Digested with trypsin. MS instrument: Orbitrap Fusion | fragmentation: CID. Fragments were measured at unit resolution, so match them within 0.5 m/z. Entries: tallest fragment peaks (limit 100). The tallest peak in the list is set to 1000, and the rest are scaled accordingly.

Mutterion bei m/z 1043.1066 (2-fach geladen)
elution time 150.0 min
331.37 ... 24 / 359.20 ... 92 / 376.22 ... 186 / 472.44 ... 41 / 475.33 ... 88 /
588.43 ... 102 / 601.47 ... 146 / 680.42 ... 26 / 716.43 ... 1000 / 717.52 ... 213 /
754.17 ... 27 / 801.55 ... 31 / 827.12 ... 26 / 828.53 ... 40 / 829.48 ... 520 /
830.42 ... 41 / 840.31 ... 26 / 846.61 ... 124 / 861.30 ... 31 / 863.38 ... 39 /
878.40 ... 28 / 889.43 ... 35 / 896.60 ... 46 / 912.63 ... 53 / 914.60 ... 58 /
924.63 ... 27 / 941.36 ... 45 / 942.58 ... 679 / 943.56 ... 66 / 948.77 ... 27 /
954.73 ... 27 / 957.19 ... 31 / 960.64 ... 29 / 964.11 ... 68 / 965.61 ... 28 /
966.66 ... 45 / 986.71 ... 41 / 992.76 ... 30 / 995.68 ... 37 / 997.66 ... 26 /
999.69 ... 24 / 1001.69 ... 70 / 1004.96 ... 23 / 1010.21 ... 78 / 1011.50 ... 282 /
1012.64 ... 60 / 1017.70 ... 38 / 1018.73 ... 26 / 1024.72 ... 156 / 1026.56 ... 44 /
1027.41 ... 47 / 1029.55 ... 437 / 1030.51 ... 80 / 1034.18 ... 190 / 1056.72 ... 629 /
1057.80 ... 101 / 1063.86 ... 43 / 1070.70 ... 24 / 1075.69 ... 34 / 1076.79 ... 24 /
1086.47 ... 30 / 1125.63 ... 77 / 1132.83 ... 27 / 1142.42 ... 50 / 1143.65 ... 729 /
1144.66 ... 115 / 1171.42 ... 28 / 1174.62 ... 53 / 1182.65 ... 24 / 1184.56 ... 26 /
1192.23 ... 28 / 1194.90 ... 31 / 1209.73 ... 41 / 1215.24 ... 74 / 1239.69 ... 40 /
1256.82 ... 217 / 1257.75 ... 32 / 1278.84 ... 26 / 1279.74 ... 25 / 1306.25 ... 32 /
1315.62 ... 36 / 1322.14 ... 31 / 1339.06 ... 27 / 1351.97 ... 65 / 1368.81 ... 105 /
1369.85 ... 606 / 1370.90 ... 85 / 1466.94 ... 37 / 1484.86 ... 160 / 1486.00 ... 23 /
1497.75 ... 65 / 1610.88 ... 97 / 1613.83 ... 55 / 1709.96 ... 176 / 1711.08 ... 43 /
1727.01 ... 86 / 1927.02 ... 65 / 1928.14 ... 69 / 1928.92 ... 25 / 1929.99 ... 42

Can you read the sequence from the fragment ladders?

The 2+ precursor at m/z 1043.1066 corresponds to a neutral mass of 2084.199 Da.

y ions, from the C-terminus, starting at water plus a proton (19.018):
y1 376.22: +357.20 = K(+229.16)
y2 475.33: +99.11 = V
y3 588.43: +113.10 = L/I
y4 717.52: +129.09 = E
y5 846.61: +129.09 = E
y7 1056.72: +210.11 = maybe L/I + P; order not shown
y8 1143.65: +86.93 = S
y9 1256.82: +113.17 = L/I
y10 1369.85: +113.03 = L/I
y11 1484.86: +115.01 = D
y12 1613.83: +128.97 = E
y13 1727.01: +113.18 = L/I
Whole peptide (MH+) minus the last y ion: 358.20 = E with the terminal +229.16

The b ions, taken from the N-terminus, build up from a proton (1.007):
b1 359.20: +358.19 = E with the terminal +229.16
b2 472.44: +113.24 = L/I
b3 601.47: +129.03 = E
b4 716.43: +114.96 = D
b5 829.48: +113.05 = L/I
b6 942.58: +113.10 = L/I
b7 1029.55: +86.97 = S
b9 1239.69: +210.14 = maybe L/I + P; order not shown
b10 1368.81: +129.12 = E
b11 1497.75: +128.94 = E
b12 1610.88: +113.13 = L/I
b13 1709.96: +99.08 = V
From the last b ion up to MH+ less water: 357.24 = K(+229.16)

That gives (tmt)-ELEDLLS(210.14 Da)EELVK(tmt); these steps do not settle the rest. L stands for leucine or isoleucine, which have the same mass.

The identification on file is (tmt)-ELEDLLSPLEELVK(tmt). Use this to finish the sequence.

PL accounts for the 210.14 gap (calc. 210.137).
Its calculated mass is 2084.202 Da, and the precursor gives 2084.199.

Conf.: almost certain, 99%
Identified fragments: 376.22 y1, 475.33 y2, 588.43 y3, 717.52 y4, 846.61 y5, 1056.72 y7, 1143.65 y8, 1256.82 y9, 1369.85 y10, 1484.86 y11, 1613.83 y12, 1727.01 y13, 359.20 b1, 472.44 b2, 601.47 b3, 716.43 b4, 829.48 b5, 942.58 b6, 1029.55 b7, 1239.69 b9, 1368.81 b10, 1497.75 b11, 1610.88 b12, 1709.96 b13, 828.53 y5-H2O, 1125.63 y8-H2O, 1466.94 y11-H2O, 924.63 b6-H2O, 1011.50 b7-H2O, 331.37 a1, 801.55 a5, 914.60 a6, 1034.18 p-H2O(2+), 830.42 b5 isotope, 943.56 b6 isotope, 1012.64 b7-H2O isotope, 1030.51 b7 isotope, 1057.80 y7 isotope, 1144.66 y8 isotope, 1257.75 y9 isotope, 1370.90 y10 isotope, 1486.00 y11 isotope, 1711.08 b13 isotope